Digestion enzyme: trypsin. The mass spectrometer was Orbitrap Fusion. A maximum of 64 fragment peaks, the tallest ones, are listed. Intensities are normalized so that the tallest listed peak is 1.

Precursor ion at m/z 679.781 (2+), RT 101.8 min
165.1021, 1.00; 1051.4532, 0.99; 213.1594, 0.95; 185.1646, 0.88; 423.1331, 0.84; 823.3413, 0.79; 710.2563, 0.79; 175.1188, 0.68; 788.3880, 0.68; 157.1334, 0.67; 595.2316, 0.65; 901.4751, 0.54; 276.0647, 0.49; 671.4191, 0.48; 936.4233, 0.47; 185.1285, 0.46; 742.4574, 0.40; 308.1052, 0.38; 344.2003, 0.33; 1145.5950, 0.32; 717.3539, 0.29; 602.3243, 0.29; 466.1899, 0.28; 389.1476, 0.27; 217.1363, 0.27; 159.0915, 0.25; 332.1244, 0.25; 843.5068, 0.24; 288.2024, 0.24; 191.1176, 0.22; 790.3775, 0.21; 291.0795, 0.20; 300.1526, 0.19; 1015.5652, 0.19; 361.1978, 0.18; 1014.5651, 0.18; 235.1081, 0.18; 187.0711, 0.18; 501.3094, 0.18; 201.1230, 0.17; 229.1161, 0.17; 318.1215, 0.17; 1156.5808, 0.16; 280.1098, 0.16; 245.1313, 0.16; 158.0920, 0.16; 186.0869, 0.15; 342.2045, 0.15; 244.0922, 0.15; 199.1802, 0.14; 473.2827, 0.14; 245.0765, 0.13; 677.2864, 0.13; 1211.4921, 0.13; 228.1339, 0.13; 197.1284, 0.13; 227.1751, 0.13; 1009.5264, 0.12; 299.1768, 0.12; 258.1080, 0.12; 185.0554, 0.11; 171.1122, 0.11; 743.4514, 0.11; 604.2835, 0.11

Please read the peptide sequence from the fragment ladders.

The precursor appears at m/z 679.781 with charge 2+; its neutral mass is 1357.547 Da.

Series: y; read from: C-terminus; start: water plus a proton (19.018):
y1 175.1188: +156.1010 = R
y3 466.1899: +291.0711 = a gap consistent with C(+57.02) + M
y4 595.2316: +129.0417 = E
y5 710.2563: +115.0247 = D
y6 823.3413: +113.0850 = L/I
y7 936.4233: +113.0820 = L/I
y8 1051.4532: +115.0299 = D
y9 1211.4921: +160.0389 = C(+57.02)
MH+ - last y ion: 147.06 = F

From a start of one proton (1.007), the b ions read from the N-terminal end:
b2 308.1052: +307.0979 = a gap consistent with C(+57.02) + F
b3 423.1331: +115.0279 = D

The steps fix FC[Carbamidomethyl]DLLDE[291.0711 Da]R, where a mass stands for residues that they leave open. Any L could be I.

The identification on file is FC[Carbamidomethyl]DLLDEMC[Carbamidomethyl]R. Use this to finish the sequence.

- MC[Carbamidomethyl]: calculated 291.071, observed 291.0711
The whole peptide comes to 1357.546 Da, against 1357.547 measured.

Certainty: 0.99
Peak labels:
ion	m/z
y1-NH3	158.0920
y1	175.1188
a2	280.1098
b2	308.1052
y2-NH3	318.1215
int. DLL	342.2045
int. C[Carbamidomethyl]DL	389.1476
b3	423.1331
y3	466.1899
y4	595.2316
y5	710.2563
y6	823.3413
y7	936.4233
y8	1051.4532
y9	1211.4921
Looks chimeric with: IVMLLADEANIR/2 at m/z 679.38, with b2 213.1594, y2 288.2024, b3 344.2003, y4 473.2827, y5 602.3243, y6 717.3539, y7 788.3880, y8 901.4751, y10 1145.5950